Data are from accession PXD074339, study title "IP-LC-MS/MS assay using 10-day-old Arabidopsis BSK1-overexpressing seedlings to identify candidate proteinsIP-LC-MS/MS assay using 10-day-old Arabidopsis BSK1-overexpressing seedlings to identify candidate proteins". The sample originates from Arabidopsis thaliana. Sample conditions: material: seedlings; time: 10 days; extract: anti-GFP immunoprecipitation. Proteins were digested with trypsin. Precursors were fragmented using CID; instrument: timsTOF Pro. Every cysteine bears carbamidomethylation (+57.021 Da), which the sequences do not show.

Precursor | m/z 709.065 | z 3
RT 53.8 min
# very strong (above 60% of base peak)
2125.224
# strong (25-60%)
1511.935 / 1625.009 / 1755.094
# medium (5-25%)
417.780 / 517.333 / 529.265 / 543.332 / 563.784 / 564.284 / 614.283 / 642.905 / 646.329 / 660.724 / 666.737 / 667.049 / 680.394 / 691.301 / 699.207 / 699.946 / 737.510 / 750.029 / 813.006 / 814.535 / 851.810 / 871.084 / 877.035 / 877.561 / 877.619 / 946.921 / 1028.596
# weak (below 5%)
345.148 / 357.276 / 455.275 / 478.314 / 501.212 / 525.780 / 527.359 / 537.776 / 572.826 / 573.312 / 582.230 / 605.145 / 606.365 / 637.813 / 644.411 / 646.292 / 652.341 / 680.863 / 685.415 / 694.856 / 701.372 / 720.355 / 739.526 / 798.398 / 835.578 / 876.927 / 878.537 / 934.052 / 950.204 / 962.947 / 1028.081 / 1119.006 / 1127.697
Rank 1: AGDEQLNLFRFPPLVAPIK
Certainty: 0.90
Molecular formula: C100H157N25O26
Intensity explained: 26%
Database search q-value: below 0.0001
Residues the ladder does not order: A1-E4, N7-L8, F9-F11, P13-L14, V15-K19
Fragment assignments: 417.78 -> y8^2+, 527.36 -> y5, 564.28 -> b10-NH3^2+, 614.28 -> b6, 637.81 -> b11-NH3^2+, 642.91 -> y11^2+, 646.33 -> b11^2+, 694.86 -> b12^2+, 813.01 -> y14^2+, 877.04 -> y15^2+, 1511.94 -> y13, 1625.01 -> y14